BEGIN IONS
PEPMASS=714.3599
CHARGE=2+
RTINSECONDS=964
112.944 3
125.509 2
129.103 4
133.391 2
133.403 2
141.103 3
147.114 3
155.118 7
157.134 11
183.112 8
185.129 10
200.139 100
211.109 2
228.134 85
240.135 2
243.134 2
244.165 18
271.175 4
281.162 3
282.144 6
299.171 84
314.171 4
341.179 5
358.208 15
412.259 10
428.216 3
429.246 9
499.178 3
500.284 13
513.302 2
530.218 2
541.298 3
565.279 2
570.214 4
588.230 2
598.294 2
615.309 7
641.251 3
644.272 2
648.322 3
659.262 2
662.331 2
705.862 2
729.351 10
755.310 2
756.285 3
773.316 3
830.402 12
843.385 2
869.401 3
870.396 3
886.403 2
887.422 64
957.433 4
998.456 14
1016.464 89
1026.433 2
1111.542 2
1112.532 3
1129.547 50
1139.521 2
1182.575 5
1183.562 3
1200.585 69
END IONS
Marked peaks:
| m/z | ion |
|---|---|
| 147.114 | y1 |
| 244.165 | y2 |
| 358.208 | y3 |
| 429.246 | y4 |
| 500.284 | y5 |
| 615.309 | y6 |
| 729.351 | y7 |
| 830.402 | y8 |
| 887.422 | y9 |
| 1016.464 | y10 |
| 1129.547 | y11 |
| 565.279 | y11++ |
| 1200.585 | y12 |
| 228.134 | b2 |
| 299.171 | b3 |
| 412.259 | b4 |
| 541.298 | b5 |
| 129.103 | y1-H2O |
| 341.179 | y3-NH3 |
| 870.396 | y9-NH3 |
| 998.456 | y10-H2O |
| 1111.542 | y11-H2O |
| 1182.575 | y12-H2O |
| 1183.562 | y12-NH3 |
| 211.109 | b2-NH3 |
| 281.162 | b3-H2O |
| 282.144 | b3-NH3 |
| 200.139 | a2 |
| 271.175 | a3 |
| 513.302 | a5 |
| 157.134 | internal IA-CO |
| 185.129 | internal IA |
| 243.134 | internal IE |
| 314.171 | internal AIE |
Sequence: NIAIEGTNDAANPK - 99%
Modified residues: none; Chemical formula: C59H98N18O23; Monoisotopic mass: 1426.7052 Da; Error: +0.0 ppm; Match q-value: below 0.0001; From protein: Outer membrane autotransporter barrel domain protein (Amuc_0687, B2UPY9); Neutral mass: 1426.705 Da; Residues the ladder does not order: N1-I2

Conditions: The sample under study is from Akkermansia muciniphila ATCC BAA-835. Conditions of this sample: strain: MucT (ATCC BAA-835); material: cells; medium: basal medium; treatment: vehicle control; time: 21 h. The proteins were cleaved with trypsin. For these measurements the instrument was Orbitrap Exploris 480 and fragmentation was done by HCD.